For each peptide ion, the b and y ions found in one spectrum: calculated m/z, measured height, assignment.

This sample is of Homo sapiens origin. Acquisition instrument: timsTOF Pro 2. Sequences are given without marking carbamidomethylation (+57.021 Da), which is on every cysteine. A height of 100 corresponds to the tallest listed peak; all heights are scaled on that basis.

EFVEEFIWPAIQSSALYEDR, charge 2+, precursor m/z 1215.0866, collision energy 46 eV
```text
[376.19,80] = b3
[419.19,97] = y3
[505.23,40] = b4
[582.25,41] = y4
[634.27,59] = b5
[695.34,60] = y5
[766.37,100] = y6
[781.34,71] = b6
[853.41,76] = y7
[894.42,85] = b7
[940.44,33] = y8
[1068.50,84] = y9
[1080.50,28] = b8
[1177.56,77] = b9
[1181.58,56] = y10
[1349.67,69] = y12
[1361.68,59] = b11
[1535.75,95] = y13
```

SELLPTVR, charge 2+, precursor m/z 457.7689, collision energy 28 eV
```text
[217.08,24] = b2
[274.19,10] = y2
[330.17,10] = b3
[375.24,9] = y3
[443.25,8] = b4
[472.29,100] = y4
[585.37,26] = y5
[698.46,38] = y6
[827.50,7] = y7
```

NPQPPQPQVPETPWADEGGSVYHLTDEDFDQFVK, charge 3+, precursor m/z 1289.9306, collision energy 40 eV
```text
[340.16,50] = b3
[437.21,57] = b4
[521.31,80] = y4
[662.33,59] = b6
[783.40,57] = y6
[1027.47,27] = y8
[1328.60,100] = y23^2
```